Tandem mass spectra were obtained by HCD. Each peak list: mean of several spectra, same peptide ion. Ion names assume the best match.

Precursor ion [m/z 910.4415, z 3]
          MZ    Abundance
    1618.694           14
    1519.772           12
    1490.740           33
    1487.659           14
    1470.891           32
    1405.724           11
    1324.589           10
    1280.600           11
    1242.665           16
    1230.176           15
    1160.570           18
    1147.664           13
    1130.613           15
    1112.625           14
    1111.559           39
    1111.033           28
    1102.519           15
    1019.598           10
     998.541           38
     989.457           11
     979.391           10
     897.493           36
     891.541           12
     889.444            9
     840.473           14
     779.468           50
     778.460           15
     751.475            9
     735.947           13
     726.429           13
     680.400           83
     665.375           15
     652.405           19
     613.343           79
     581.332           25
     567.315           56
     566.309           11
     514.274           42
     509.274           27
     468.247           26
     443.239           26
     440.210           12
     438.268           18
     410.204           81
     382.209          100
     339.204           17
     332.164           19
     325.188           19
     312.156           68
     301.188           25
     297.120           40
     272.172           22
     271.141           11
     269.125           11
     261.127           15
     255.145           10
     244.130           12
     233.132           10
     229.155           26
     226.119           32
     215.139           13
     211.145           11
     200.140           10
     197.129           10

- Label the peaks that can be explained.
  y2-NH3 at 255.145, a4 at 269.125, y2 at 272.172, b4 at 297.120, a5 at 382.209, b5 at 410.204, y4 at 443.239, b6 at 509.274, y5 at 514.274, y6 at 613.343, y7 at 726.429, y8 at 840.473, y9 at 897.493, y10 at 998.541, y21-NH3++ at 1102.519, y21++ at 1111.033, y22++ at 1160.570, y12 at 1242.665, b14 at 1324.589, y13 at 1405.724, b15 at 1487.659, y14 at 1519.772, b16 at 1618.694

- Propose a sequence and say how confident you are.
  E[Glu->pyro-Glu]AGGIVSDFTGGHNYMLTGNIVAGNPR
Reliability: 99%